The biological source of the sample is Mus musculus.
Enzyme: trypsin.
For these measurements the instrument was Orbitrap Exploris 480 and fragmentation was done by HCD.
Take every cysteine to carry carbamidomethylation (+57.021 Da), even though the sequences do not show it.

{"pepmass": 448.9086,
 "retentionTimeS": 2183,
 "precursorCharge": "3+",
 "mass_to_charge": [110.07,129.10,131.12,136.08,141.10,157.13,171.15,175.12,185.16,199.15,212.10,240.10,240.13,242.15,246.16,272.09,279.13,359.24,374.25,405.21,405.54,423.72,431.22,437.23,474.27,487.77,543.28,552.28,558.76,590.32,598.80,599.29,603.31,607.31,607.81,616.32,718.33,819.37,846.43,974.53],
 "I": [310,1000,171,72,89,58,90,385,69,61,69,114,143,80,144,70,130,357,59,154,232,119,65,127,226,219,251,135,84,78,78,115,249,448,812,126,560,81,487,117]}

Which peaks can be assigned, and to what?
y1 +R 175.12
y2 +A 246.16
y3 +I 359.24
y4 +D 474.27
y5 +E 603.31
y6 +D 718.33
y7 +K 846.43
y7 2+ 423.72
y8 +K 974.53
y8 2+ 487.77
y9 2+ +E 552.28
y10 2+ +Q 616.32
b2 +IQ 242.15
y9-H2O 2+ 543.28
y10-H2O 2+ 607.31
y10-NH3 2+ 607.81

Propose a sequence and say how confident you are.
{"IQEKKDEDIAR": "99%"}

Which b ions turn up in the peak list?
b2.

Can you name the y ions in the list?
y1, y2, y3, y4, y5, y6, y7, y8, y9 and y10.

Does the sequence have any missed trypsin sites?
Yes: after K4 and K5 (2 in all).

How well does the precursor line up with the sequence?
A theoretical m/z of 448.9088 puts the error at -0.4 ppm.